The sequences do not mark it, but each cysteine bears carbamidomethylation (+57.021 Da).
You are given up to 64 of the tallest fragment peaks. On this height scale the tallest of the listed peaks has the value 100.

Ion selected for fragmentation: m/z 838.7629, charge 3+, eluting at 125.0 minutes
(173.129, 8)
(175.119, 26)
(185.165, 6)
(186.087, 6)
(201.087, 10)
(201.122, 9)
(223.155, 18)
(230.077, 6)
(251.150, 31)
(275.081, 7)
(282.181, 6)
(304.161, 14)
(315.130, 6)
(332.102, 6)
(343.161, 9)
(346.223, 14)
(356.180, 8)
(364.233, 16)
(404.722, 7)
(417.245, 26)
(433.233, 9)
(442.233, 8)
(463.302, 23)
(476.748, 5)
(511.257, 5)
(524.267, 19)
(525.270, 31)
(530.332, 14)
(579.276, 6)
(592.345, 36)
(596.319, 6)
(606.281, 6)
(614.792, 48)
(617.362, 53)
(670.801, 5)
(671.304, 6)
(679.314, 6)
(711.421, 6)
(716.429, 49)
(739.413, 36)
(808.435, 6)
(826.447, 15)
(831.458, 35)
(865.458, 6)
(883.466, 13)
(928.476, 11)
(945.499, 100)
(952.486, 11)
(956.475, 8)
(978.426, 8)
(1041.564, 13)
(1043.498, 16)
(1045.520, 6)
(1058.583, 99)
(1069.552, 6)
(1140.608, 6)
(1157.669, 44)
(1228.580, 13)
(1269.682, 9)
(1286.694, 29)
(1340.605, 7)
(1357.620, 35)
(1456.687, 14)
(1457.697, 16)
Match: HILVEFSGCNAEVLNDVSIIER [0.99]
Molecular formula: C109H176N30O36S
Theoretical neutral mass: 2513.2584 Da
Intensity explained: 84%
Bond coverage: 20 of 21
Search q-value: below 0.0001
Protein: S-adenosylmethionine decarboxylase proenzyme (speE, Q6MHD4)
Residues: 7-28
Precursor neutral mass: 2513.267 Da
Fragment annotation: 173.129 internal SI-CO | 175.119 y1 | 186.087 internal NA | 201.087 internal AE | 201.122 internal SI | 223.155 a2 | 230.077 internal ND | 251.150 b2 | 275.081 internal CN | 304.161 y2 | 315.130 internal NAE | 332.102 internal GCN | 343.161 internal LND | 346.223 b3-H2O | 364.233 b3 | 404.722 b7-H2O++ | 417.245 y3 | 433.233 b8-H2O++ | 442.233 b8++ | 463.302 b4 | 530.332 y4 | 579.276 b10++ | 592.345 b5 | 606.281 b11-NH3++ | 614.792 b11++ | 617.362 y5 | 670.801 b12-NH3++ | 671.304 b12-NH3++ isotope | 679.314 b12++ | 711.421 a6 | 716.429 y6 | 739.413 b6 | 808.435 b7-H2O | 826.447 b7 | 831.458 y7 | 865.458 b8-H2O | 883.466 b8 | 928.476 y8-NH3 | 945.499 y8 | 1041.564 y9-NH3 | 1043.498 b9 | 1058.583 y9 | 1228.580 b11 | 1286.694 y11 | 1340.605 b12-NH3 | 1357.620 b12 | 1456.687 b13 | 1457.697 b13 isotope

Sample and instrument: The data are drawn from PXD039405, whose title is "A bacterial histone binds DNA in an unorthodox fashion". Experimental condition: organism: Bdellovibrio bacteriovorus; material: cells; extract: whole cell extract; method: Q Exactive, HCD, 120 min gradient. Digest: trypsin. Fragmentation: HCD.